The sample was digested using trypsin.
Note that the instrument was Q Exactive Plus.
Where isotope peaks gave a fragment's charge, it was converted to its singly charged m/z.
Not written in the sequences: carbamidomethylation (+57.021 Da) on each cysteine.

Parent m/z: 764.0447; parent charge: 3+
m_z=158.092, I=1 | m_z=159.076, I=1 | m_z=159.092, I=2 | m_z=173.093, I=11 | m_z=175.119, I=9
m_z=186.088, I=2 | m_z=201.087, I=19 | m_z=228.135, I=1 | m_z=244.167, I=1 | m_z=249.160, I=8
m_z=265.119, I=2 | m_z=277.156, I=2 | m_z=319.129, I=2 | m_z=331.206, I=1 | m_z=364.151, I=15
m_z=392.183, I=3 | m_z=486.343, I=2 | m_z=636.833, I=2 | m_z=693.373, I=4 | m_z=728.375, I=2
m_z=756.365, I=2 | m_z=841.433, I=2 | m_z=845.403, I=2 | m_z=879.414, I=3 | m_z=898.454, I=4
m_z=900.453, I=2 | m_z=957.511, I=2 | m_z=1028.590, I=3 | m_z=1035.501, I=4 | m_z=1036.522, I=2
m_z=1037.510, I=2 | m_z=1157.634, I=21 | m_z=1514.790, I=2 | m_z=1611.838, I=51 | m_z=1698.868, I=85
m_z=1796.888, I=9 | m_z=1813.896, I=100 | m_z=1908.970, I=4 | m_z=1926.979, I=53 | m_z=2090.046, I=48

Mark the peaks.
158.092 y1-17, 173.093 a2, 175.119 y1, 201.087 b2, 249.160 int(YL-28), 277.156 int(YL), 364.151 b3, 392.183 int(YLD), 486.343 y4, 636.833 y10(2+), 693.373 y11(2+), 841.433 y14-17(2+), 898.454 y15-18(2+), 1028.590 y8, 1036.522 y17-18(2+), 1157.634 y9, 1514.790 y12, 1611.838 y13, 1698.868 y14, 1813.896 y15, 1908.970 y16-18, 1926.979 y16, 2090.046 y17

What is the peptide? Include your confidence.
AEYLDSPELDEREQEVLVR - 0.99